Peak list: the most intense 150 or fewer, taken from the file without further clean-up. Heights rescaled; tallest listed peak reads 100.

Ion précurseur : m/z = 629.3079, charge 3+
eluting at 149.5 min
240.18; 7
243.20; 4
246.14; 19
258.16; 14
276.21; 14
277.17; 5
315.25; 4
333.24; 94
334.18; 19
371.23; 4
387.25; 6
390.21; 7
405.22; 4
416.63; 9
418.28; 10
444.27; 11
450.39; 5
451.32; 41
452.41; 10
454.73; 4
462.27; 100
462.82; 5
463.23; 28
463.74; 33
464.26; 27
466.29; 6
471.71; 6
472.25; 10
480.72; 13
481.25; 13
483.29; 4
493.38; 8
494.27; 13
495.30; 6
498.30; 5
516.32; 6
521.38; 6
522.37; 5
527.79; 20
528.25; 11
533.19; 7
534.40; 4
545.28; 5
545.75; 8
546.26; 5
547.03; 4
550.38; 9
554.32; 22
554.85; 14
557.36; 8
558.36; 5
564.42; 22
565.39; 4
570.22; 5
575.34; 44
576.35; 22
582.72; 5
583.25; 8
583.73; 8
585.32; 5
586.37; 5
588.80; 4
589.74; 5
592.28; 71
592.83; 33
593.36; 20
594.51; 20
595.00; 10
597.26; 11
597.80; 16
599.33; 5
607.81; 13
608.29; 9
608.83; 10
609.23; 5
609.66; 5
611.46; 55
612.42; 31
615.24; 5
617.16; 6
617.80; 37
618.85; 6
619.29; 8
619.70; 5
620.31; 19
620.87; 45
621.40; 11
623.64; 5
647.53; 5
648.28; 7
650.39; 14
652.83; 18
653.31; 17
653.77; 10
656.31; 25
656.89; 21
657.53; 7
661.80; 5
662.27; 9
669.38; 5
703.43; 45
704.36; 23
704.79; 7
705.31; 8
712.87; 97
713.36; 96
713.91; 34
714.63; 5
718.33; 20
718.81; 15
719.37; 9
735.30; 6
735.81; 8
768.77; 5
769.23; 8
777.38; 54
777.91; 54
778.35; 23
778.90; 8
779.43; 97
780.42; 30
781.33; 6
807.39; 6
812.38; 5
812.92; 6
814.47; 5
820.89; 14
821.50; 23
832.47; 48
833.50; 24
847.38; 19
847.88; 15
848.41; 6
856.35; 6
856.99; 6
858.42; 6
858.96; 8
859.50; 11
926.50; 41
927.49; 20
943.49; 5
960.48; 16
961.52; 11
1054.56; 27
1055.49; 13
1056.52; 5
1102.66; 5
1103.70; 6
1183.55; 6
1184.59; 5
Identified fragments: 246.14 (y2), 315.25 (y3-H2O), 333.24 (y3), 444.27 (y4-H2O), 462.27 (y4), 480.72 (y8(2+)), 493.38 (a2), 521.38 (b2), 527.79 (b6(2+)), 554.32 (y9(2+)), 557.36 (y5-H2O), 575.34 (y5), 576.35 (y5 13C), 592.28 (b7(2+)), 650.39 (b3), 656.31 (b8(2+)), 703.43 (y6), 704.36 (y6 13C), 712.87 (b9(2+)), 777.38 (b10(2+)), 779.43 (b4), 780.42 (b4 13C), 820.89 (b11(2+)), 832.47 (y7), 833.50 (y7 13C), 926.50 (b5), 927.49 (b5 13C), 960.48 (y8), 961.52 (y8 13C), 1054.56 (b6), 1055.49 (b6 13C), 1183.55 (b7), 1184.59 (b7 13C)
Peptide: [TMTpro]-SEQ[Deamidated]EFQEQLESAR (95%)
Modified residues: a TMTpro tag on the N-terminus and deamidation on Q3; Calculated monoisotopic mass: 1884.9026 Da; Error: -0.4 ppm; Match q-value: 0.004; Measured neutral mass: 1884.902 Da

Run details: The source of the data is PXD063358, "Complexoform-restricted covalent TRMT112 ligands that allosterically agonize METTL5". The sample was prepared from Homo sapiens. Experimental condition: strain: Ramos; material: cells; extract: streptavidin enrichment of probe-labelled proteins (protein-directed ABPP); method: TMT multiplex, MS3, Orbitrap; multiplexed conditions: DMSO or competitors FWG-1A, FWG-1B, FWG-2A, FWG-2B (50 µM, 3 h) followed by alkyne probes FWG-3A, FWG-3B, FWG-4A, FWG-4B (10 µM, 1 h); fraction: 02. The sample was digested using trypsin. How were the ions fragmented? By CID. Low-resolution MS/MS; allow 0.5 m/z on fragment masses.